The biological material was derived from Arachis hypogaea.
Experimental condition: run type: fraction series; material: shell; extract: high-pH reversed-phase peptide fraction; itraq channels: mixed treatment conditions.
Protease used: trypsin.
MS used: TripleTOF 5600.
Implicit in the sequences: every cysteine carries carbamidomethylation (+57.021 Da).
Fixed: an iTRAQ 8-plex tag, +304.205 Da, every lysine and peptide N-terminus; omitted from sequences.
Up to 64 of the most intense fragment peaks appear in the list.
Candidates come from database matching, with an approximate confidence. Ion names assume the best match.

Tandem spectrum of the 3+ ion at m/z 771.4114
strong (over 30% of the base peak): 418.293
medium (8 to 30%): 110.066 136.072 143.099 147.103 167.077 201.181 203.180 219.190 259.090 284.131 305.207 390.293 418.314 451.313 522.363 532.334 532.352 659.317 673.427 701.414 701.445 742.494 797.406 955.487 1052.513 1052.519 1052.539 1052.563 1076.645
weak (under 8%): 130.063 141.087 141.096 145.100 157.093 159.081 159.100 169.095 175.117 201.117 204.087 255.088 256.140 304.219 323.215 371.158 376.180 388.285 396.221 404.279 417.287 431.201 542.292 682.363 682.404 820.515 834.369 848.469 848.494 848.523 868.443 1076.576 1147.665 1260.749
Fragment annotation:
451.313 y1 +K
522.363 y2 +A
797.406 y4 +DC
868.443 y5 +A
955.487 y6 +S
1052.539 y7 +P
418.293 b1 +L
848.494 b4 +PWF
1147.665 b7 +LDA
1260.749 b8 +L
673.427 a3
371.158 int PSAD
659.317 int PWFLD
Likeliest peptide: LPWFLDALPSADCAK (confident)
Formula: C93[13C]14H166N24[15N]2O28S; Calculated monoisotopic mass: 2311.2496 Da; Error: -16.1 ppm; Backbone bonds with an ion: 9 of 14; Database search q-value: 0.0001; Measured neutral mass: 2311.212 Da